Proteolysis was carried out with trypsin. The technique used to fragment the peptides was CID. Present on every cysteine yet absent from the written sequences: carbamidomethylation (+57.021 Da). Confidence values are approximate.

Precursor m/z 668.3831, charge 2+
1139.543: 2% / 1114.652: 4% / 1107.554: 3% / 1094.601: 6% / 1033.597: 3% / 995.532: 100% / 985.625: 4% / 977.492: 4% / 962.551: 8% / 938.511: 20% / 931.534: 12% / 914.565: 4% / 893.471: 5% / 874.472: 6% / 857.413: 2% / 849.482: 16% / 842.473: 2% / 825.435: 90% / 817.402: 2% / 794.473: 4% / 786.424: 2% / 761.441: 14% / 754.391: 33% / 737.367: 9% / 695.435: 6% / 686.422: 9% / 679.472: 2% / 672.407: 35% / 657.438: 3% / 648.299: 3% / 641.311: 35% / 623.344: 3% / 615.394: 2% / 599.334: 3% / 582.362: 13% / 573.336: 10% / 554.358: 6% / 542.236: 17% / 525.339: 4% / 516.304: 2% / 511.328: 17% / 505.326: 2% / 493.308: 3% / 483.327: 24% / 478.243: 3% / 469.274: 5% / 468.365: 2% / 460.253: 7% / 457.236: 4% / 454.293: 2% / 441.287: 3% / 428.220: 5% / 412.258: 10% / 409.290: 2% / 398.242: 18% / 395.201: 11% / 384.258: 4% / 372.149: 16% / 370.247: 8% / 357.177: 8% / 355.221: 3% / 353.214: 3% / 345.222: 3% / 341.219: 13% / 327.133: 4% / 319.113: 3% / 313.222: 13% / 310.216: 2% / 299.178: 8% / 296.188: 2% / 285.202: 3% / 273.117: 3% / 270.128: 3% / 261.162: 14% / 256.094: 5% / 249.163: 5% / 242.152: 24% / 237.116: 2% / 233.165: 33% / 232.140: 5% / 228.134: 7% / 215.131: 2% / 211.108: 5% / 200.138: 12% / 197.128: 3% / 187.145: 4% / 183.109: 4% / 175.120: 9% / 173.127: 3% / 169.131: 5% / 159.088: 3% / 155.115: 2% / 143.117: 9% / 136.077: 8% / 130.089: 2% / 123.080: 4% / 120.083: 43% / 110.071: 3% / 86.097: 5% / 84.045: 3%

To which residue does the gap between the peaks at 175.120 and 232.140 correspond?
Delta = 57.020; match: glycine (G) (residue mass 57.021).

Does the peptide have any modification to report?
Yes. Modification entry: oxidation on M10.

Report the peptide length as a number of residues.
Number of residues: 13.

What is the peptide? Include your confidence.
GLAVGIALVM(ox)YGR
Certainty: near certain
Could also be: n/a

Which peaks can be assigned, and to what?
175.120	y1
232.140	y2
395.201	y3
542.236	y4
641.311	y5
754.391	y6
825.435	y7
938.511	y8
995.532	y9
1094.601	y10
242.152	b3
341.219	b4
398.242	b5
511.328	b6
582.362	b7
695.435	b8
478.243	y4-CH4SO
737.367	y6-NH3
931.534	y9-CH4SO
493.308	b6-H2O
143.117	a2
313.222	a4
370.247	a5
483.327	a6
228.134	int(AVG)
86.097	imm L/I
136.077	imm Y